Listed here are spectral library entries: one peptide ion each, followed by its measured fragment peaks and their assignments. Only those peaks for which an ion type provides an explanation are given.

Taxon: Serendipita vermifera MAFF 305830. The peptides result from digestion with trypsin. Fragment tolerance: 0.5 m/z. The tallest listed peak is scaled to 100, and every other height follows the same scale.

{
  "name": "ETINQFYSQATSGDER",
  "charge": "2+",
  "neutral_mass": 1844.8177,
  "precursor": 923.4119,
  "data": [[1266.62,24,"b11-NH3"],[1260.47,46,"y11"],[1182.77,14,"b10"],[1164.51,17,"b10-H2O"],[1114.41,34,"y10 13C"],[1113.39,39,"y10"],[950.54,100,"y9"],[896.64,33,"b7"],[878.62,50,"b7-H2O"],[863.62,24,"y8"],[808.41,35,"y14++"],[735.61,34,"y7"],[715.33,41,"b6-H2O"],[664.30,17,"y6"],[586.49,23,"b5"],[563.30,19,"y5"]]
}
Assignment confidence: confident, 99%